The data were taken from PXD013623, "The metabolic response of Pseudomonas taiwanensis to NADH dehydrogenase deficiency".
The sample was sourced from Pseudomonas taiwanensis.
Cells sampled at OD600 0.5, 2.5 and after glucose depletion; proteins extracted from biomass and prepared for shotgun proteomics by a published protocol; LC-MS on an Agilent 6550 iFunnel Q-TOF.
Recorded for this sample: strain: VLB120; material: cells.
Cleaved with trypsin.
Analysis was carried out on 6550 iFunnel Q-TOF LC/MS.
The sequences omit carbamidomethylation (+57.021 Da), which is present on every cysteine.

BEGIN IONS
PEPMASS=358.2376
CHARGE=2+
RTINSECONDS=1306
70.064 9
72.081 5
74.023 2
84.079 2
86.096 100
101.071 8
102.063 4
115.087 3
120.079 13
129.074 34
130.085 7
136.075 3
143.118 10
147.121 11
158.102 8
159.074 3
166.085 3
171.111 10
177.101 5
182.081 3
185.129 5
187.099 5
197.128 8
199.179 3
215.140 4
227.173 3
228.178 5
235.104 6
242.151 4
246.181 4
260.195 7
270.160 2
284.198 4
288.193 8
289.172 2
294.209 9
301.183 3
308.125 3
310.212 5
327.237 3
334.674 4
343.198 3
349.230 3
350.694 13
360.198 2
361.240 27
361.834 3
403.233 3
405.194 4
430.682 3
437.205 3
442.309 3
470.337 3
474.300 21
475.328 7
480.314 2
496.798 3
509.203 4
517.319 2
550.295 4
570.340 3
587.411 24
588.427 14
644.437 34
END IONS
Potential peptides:
- AGLITLK	fair, 80%
Precursor neutral mass: 714.461 Da
Peaks accounted for: 86.096 imm(L/I), 101.071 a2, 130.085 y1-NH3, 143.118 int GL-CO, 171.111 int GL, 197.128 int IT-H2O, 199.179 int LI-CO, 215.140 int IT, 227.173 int LI, 242.151 b3, 260.195 y2, 284.198 int GLI, 294.209 y5²⁺, 349.230 precursor-H2O²⁺, 361.240 y3, 587.411 y5, 644.437 y6